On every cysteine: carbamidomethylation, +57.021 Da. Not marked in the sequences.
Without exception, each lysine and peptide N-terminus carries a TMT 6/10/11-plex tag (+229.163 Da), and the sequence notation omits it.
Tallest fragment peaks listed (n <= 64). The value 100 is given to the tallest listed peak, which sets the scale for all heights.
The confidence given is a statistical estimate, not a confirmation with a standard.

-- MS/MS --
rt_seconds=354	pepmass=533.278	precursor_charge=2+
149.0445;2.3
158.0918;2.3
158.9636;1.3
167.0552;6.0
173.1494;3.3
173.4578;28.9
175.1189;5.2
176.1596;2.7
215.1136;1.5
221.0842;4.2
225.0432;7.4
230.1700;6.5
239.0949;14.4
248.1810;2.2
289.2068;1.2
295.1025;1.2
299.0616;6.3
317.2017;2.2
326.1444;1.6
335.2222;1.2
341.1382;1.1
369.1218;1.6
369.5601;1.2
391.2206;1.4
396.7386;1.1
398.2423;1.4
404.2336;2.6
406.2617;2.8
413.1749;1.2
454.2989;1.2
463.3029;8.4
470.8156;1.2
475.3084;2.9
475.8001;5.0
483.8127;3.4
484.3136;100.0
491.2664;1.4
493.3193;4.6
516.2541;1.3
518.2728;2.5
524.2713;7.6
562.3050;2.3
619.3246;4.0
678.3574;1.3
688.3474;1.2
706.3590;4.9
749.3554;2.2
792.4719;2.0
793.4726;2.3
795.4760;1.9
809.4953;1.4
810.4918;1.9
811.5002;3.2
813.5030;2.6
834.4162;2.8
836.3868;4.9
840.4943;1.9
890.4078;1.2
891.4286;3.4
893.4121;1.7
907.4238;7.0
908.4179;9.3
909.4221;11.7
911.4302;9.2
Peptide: SSSAGSQGR 90%
Chemical formula: C38[13C]4H73N14[15N]O17
Calculated monoisotopic mass: 1064.5413 Da
Share of listed intensity explained: 15%
Bonds covered: 8 of 8
Peaks accounted for:
| m/z | ion |
|---|---|
| 175.12 | y1 |
| 749.36 | y8 |
| 317.20 | b1 |
| 404.23 | b2 |
| 491.27 | b3 |
| 562.31 | b4 |
| 619.32 | b5 |
| 706.36 | b6 |
| 834.42 | b7 |
| 891.43 | b8 |
| 158.09 | y1-NH3 |
| 215.11 | y2-NH3 |
| 688.35 | b6-H2O |
| 289.21 | a1 |
| 678.36 | a6 |
| 524.27 | prec-H2O²⁺ |
| 230.17 | tag ion |

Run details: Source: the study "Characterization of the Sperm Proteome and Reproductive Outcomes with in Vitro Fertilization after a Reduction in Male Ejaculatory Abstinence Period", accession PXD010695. The sample was prepared from Homo sapiens. Recorded for this sample: material: sperm from semen; clinical group: normal. Protease used: trypsin. Instrument and fragmentation method: Orbitrap Fusion, HCD.